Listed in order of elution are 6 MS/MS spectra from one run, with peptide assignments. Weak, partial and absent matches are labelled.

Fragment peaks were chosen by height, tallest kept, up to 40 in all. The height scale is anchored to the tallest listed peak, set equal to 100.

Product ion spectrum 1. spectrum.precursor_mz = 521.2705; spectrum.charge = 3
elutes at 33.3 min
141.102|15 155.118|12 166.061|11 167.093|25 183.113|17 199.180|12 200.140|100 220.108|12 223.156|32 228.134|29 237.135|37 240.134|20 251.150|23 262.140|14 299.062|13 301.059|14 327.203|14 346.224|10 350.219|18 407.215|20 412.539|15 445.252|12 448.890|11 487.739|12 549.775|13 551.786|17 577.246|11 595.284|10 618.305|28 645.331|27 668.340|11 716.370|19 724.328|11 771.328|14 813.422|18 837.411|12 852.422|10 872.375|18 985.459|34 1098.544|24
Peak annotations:
m/z 200.140: a2
m/z 228.134: b2
m/z 262.140: y2
m/z 327.203: b3
m/z 350.219: internal LVH
m/z 412.539: y10(3+)
m/z 549.775: y9(2+)
m/z 577.246: y5
m/z 618.305: y10(2+)
m/z 771.328: y6
m/z 872.375: y7
m/z 985.459: y8
m/z 1098.544: y9
Candidate: NLVHIITH[Carbamidomethyl]GEEKD
ID confidence: favoured, 65%
Other candidates: none close
Measured neutral mass: 1560.790 Da

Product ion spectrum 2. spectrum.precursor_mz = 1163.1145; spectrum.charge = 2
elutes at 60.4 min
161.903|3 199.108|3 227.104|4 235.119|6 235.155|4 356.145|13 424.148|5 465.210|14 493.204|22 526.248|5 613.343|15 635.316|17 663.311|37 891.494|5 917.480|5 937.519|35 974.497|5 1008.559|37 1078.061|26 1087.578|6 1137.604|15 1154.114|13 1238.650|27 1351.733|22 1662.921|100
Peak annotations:
m/z 199.108: internal PT
m/z 227.104: internal PE
m/z 235.119: internal HP
m/z 356.145: internal PEE
m/z 465.210: internal EHPT
m/z 493.204: internal PEEH
m/z 526.248: b5
m/z 613.343: y5
m/z 635.316: a6
m/z 663.311: b6
m/z 891.494: y16-H2O(2+)
m/z 937.519: y8
m/z 974.497: b9
m/z 1008.559: y9
m/z 1078.061: y19(2+)
m/z 1087.578: b10
m/z 1137.604: y10
m/z 1154.114: p-H2O(2+)
m/z 1238.650: y11
m/z 1351.733: y12
m/z 1662.921: y15
Candidate: VAPEEHPTLLTEAPLNPK[Formyl]ANR
ID confidence: uncertain, 40%
Other candidates: none close
Measured neutral mass: 2324.214 Da

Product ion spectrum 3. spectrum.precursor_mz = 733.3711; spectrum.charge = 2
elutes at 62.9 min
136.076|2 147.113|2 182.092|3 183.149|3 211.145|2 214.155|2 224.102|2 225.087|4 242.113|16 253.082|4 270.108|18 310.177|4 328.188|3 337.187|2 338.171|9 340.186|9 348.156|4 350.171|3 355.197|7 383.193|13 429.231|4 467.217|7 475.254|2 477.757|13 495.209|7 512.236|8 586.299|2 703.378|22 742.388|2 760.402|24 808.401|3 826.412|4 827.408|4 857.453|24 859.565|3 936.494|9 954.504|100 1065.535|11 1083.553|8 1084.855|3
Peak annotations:
m/z 147.113: y1
m/z 183.149: internal PI-CO
m/z 211.145: internal PI
m/z 242.113: a2
m/z 270.108: b2
m/z 340.186: internal PIE
m/z 355.197: a3
m/z 383.193: b3
m/z 429.231: y8(2+)
m/z 477.757: y9(2+)
m/z 512.236: b4
m/z 703.378: y6
m/z 742.388: y7-H2O
m/z 760.402: y7
m/z 857.453: y8
m/z 936.494: y9-H2O
m/z 954.504: y9
m/z 1065.535: y10-H2O
m/z 1083.553: y10
Candidate: [Carbamidomethyl]-DPIEPPGPPTNFK
ID confidence: favoured, 70%
Other candidates: none close
Measured neutral mass: 1464.728 Da

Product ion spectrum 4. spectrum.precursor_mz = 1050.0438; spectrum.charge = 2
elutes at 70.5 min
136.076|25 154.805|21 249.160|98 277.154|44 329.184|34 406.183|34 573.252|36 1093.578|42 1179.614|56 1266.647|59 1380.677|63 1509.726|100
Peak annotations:
m/z 136.076: Y immonium
m/z 249.160: a2
m/z 277.154: b2
m/z 1179.614: y11
m/z 1266.647: y12
m/z 1380.677: y13
m/z 1509.726: y14
Candidate: YILTVENSSGSK[Formyl]SAFVNVR
ID confidence: outside chance, 30%
Other candidates: none close
Measured neutral mass: 2098.073 Da

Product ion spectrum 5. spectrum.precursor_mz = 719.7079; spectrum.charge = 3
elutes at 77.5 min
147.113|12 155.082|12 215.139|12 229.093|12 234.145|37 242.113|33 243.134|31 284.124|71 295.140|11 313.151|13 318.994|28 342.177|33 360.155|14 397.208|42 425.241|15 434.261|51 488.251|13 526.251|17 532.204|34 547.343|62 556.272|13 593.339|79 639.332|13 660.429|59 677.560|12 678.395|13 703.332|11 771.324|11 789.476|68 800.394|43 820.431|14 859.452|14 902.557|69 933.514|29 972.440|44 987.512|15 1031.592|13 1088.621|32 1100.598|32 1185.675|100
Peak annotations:
m/z 147.113: y1
m/z 155.082: internal PG
m/z 215.139: internal EL-CO
m/z 234.145: y2
m/z 242.113: a2
m/z 243.134: internal EL
m/z 284.124: internal PGE
m/z 295.140: internal PSQ-H2O
m/z 313.151: internal PSQ
m/z 360.155: internal PFD
m/z 397.208: internal PGEL
m/z 434.261: y4
m/z 488.251: internal PFDK
m/z 526.251: b9-H2O(2+)
m/z 532.204: b4
m/z 547.343: y5
m/z 593.339: y11(2+)
m/z 639.332: internal PGELEI
m/z 660.429: y6
m/z 789.476: y7
m/z 902.557: y8
m/z 972.440: b8
m/z 1031.592: y9
m/z 1088.621: y10
m/z 1185.675: y11
Candidate: [Carbamidomethyl]-DPFDKPSQPGELEILSISK
ID confidence: favoured, 65%
Other candidates: none close
Measured neutral mass: 2156.102 Da

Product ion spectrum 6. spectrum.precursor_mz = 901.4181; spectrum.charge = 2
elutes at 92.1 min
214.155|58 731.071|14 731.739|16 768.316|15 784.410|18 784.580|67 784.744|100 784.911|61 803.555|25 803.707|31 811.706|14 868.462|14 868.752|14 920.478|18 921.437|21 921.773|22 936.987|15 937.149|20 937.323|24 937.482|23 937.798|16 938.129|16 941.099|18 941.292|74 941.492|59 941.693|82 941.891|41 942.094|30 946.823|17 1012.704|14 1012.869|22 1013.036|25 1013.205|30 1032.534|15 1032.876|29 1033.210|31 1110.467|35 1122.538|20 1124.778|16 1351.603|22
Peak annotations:
m/z 214.155: a2
m/z 1122.538: b10
m/z 1351.603: b12
Candidate: [Carbamidomethyl]-AISDELDHALNDMTSI
ID confidence: outside chance, 30%
Other candidates: AISDELDH[Carbamidomethyl]ALNDMTSI (outside chance, 5%)
Measured neutral mass: 1800.822 Da

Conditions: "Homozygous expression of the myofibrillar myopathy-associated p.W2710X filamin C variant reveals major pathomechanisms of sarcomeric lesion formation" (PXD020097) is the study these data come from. Taxonomy: Mus musculus. Peptides were generated by digestion with trypsin. Tandem mass spectra were obtained on Q Exactive.